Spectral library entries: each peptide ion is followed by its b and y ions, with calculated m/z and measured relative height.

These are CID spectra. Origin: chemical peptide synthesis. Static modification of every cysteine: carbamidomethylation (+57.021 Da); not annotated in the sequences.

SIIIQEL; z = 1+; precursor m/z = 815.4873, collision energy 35
314.207[170] [b3] / 389.203[260] [y3] / 427.292[140] [b4]
502.287[140] [y4] / 555.350[210] [b5] / 615.371[140] [y5]
684.393[999] [b6]

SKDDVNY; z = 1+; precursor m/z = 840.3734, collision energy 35
296.124[100] [y2] / 331.161[140] [b3] / 395.193[30] [y3]
446.188[250] [b4] / 510.219[100] [y4] / 545.257[999] [b5]
625.246[50] [y5] / 659.299[579] [b6] / 753.341[20] [y6]

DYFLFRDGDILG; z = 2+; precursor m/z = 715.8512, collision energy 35
279.098[20] [b2] / 302.207[20] [y3] / 417.234[20] [y4]
426.166[60] [b3] / 474.256[10] [y5] / 539.250[60] [b4]
565.251[20] [b9++] / 576.806[50] [y10++] / 589.283[40] [y6]
621.793[450] [b10++] / 658.338[20] [y11++] / 678.335[999] [b11++]
686.318[60] [b5] / 745.384[70] [y7] / 842.420[80] [b6]
892.452[120] [y8] / 957.446[20] [b7] / 1005.536[70] [y9]
1014.468[50] [b8] / 1129.495[130] [b9] / 1152.605[40] [y10]
1242.579[519] [b10]